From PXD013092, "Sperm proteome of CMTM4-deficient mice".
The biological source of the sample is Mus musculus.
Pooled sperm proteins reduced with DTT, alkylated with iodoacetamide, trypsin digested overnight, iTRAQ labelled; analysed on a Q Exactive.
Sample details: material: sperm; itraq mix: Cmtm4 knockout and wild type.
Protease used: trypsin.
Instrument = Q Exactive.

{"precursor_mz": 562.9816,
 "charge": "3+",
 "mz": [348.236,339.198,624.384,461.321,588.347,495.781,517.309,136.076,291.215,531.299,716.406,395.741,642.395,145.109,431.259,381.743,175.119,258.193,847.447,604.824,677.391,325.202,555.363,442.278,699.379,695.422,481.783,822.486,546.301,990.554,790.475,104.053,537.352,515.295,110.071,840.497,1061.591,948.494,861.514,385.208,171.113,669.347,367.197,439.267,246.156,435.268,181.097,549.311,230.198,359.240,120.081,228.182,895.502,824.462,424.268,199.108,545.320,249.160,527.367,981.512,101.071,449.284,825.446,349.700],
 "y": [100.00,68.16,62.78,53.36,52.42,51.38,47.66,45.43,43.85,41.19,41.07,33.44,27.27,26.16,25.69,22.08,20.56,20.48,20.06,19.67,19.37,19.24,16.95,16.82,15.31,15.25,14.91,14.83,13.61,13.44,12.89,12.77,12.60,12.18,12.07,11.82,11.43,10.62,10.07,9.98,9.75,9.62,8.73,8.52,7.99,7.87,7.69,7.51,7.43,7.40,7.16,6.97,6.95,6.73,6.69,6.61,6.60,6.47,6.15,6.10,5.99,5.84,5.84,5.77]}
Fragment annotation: y1 +R = 175.119, y2 +A = 246.156, y3 +I = 359.240, y5 +GT = 517.309, y6 +A = 588.347, y7 +Q = 716.406, y8 +M = 847.447, y9 +T = 948.494, b1 +(itraq4)-L = 258.193, b3 +PS = 442.278, b4 +L = 555.363, b5 +S = 642.395, b7 +PT = 840.497, y7-NH3 = 699.379, y7-H2O^2 = 349.700, b3-H2O = 424.268, b4-H2O = 537.352, b5-H2O = 624.384, b7-H2O = 822.486, a1 = 230.198, a4 = 527.367, int(PSLS) = 385.208, imm Q = 101.071, imm M = 104.053, whole tag = 145.109
Hits: {"(itraq4)-LPSLSPTMQAGTIAR": 0.99}
Elemental formula: C70[13C]3H127N20[15N]O22S
Precursor mass error: -1.6 ppm
Share of listed intensity explained: 38%
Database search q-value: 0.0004
Protein: Dihydrolipoyllysine-residue acetyltransferase component of pyruvate dehydrogenase complex, mitochondrial (Dlat, Q8BMF4)
Location: 95-109
Protein's organism: Mus musculus
Observed mass: 1685.923 Da
Specificity: one end was not made by the enzyme